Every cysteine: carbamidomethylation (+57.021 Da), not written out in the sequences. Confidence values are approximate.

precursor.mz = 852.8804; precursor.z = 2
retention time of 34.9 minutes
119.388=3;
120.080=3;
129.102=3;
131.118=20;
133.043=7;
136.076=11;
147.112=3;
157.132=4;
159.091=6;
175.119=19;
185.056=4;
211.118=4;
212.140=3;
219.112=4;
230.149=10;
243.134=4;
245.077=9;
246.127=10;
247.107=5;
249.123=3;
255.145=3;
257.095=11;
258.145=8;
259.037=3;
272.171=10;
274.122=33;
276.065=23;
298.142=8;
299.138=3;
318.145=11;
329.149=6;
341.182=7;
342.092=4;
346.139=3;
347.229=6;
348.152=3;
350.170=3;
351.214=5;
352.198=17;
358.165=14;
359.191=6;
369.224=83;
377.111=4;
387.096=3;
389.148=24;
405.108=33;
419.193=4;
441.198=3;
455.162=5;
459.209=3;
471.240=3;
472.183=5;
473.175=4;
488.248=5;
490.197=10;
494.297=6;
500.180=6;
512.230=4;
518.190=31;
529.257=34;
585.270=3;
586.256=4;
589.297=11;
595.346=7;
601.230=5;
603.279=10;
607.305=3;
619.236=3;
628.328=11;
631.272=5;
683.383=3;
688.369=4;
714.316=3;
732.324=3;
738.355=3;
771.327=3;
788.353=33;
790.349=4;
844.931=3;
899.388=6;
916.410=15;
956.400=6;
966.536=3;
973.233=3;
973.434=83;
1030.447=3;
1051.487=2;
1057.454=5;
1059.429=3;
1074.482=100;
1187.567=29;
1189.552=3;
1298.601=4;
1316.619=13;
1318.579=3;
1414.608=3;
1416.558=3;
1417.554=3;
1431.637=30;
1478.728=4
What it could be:
* LCDELTGQCVCPPR - 99%
Molecular formula: C68H113N21O24S3; Theoretical neutral mass: 1703.7429 Da; Mass error: +1.9 ppm; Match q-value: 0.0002; Order not fixed by the main ion series: L1-C2
Fragment ions: {"y1+": 175.119, "y2+": 272.171, "y3+": 369.224, "y4+": 529.257, "y5+": 628.328, "y6+": 788.353, "y7+": 916.410, "y8+": 973.434, "y9+": 1074.482, "y10+": 1187.567, "y11+": 1316.619, "y12+": 1431.637, "b2+": 274.122, "b3+": 389.148, "b4+": 518.190, "b5+": 631.272, "b6+": 732.324, "y2-NH3+": 255.145, "y3-H2O+": 351.214, "y3-NH3+": 352.198, "y4-NH3+": 512.230, "y8-NH3+": 956.400, "y9-NH3+": 1057.454, "y11-H2O+": 1298.601, "y12-NH3+": 1414.608, "b4-H2O+": 500.180, "b6-H2O+": 714.316, "b7-H2O+": 771.327, "b8-H2O+": 899.388, "b9-H2O+": 1059.429, "b12-NH3+": 1416.558, "a2+": 246.127, "a4+": 490.197, "a5+": 603.279, "internal EL": 243.134, "internal DE": 245.077, "internal CD": 276.065, "internal CDE-H2O": 387.096, "internal CDE": 405.108, "internal DELT": 459.209, "C(cam) immonium": 133.043, "b12-NH3+ iso1": 1417.554}

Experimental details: Biological source: Sus scrofa domesticus. Conditions of this sample: material: decellularized heart extracellular matrix hydrogel. Protein digestion was performed with trypsin. Instrument = Q Exactive HF; fragmentation = HCD.